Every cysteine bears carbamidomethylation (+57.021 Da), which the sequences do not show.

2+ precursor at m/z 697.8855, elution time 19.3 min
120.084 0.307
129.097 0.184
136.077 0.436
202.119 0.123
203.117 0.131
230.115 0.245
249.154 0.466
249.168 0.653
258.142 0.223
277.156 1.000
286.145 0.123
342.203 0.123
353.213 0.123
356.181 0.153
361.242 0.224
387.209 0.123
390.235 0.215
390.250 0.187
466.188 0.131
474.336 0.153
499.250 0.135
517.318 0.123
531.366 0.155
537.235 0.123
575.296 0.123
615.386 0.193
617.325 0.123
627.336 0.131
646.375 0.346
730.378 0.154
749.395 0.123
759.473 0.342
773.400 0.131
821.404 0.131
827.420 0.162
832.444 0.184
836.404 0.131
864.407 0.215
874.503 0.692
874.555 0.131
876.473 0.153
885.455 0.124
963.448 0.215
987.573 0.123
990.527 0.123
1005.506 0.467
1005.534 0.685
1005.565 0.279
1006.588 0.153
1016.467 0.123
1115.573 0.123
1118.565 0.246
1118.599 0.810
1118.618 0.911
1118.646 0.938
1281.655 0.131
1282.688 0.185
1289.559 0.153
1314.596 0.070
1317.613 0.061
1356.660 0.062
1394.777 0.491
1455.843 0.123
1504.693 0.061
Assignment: IYLMDIDGLITK
How sure: high, 99%
Observed mass: 1393.756 Da
Residues the ladder does not order: I10-K12
Ions assigned: y3 361.24 | y4 474.34 | y6 646.38 | y7 759.47 | y8 874.50 | y9 1005.53 | y10 1118.62 | y11 1281.66 | b2 277.16 | b3 390.24 | b6 749.40 | b7 864.41 | immonium Y 136.08

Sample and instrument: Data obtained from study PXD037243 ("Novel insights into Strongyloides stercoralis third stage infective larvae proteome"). Sampled organism(s): Strongyloides stercoralis. Sample conditions: material: infective third-stage larvae (iL3); time: 3 days agar plate culture; extract: RapiGest SF in TEAB lysate, tryptic digest. The digest was prepared with trypsin. MS/MS acquired on TripleTOF 5600.